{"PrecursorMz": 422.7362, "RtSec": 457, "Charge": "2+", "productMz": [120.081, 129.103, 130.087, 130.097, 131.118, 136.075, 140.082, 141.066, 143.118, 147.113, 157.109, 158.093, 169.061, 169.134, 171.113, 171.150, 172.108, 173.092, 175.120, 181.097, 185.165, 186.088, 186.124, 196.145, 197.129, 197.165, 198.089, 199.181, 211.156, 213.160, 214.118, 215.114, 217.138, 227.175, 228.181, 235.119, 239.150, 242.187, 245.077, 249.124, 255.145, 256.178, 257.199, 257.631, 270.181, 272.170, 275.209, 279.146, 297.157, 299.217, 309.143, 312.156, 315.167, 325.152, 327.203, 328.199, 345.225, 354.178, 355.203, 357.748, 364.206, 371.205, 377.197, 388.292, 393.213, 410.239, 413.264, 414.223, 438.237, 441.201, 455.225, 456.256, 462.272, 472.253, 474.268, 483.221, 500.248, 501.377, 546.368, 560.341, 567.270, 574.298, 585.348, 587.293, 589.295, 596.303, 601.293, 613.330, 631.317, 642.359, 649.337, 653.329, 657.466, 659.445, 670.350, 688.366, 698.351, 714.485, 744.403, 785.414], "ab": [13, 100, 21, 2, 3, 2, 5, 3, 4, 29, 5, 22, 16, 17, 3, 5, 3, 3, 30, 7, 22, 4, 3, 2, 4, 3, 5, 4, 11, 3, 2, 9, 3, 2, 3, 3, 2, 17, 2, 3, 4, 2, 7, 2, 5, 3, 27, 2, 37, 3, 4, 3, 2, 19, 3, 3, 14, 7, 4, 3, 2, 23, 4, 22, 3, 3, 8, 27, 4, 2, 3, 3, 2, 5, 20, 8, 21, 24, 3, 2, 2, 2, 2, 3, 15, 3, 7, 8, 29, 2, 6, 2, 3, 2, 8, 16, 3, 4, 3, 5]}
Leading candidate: RVDELGR
Confidence in the match: 99%
PTMs: none | Monoisotopic mass: 843.4563 Da | Error: +1.9 ppm | Share of listed intensity explained: 30% | Bond coverage: 6 of 6 | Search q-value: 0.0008 | Order not fixed by the main ion series: none
Identified fragments:
175.120,y1
345.225,y3
474.268,y4
589.295,y5
688.366,y6
256.178,b2
371.205,b3
500.248,b4
613.330,b5
670.350,b6
157.109,y1-H2O
158.093,y1-NH3
215.114,y2-NH3
328.199,y3-NH3
456.256,y4-H2O
239.150,b2-NH3
354.178,b3-NH3
483.221,b4-NH3
596.303,b5-NH3
653.329,b6-NH3
228.181,a2
472.253,a4
642.359,a6
414.223,precursor-NH3²⁺

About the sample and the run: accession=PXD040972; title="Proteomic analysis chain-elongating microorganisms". Recorded for this sample: organism: Clostridium kluyveri-dominated enrichment culture; material: cell pellet; medium: mineral medium. Proteins were digested with trypsin. The fragmentation method was HCD, and the measurements were made on Q Exactive.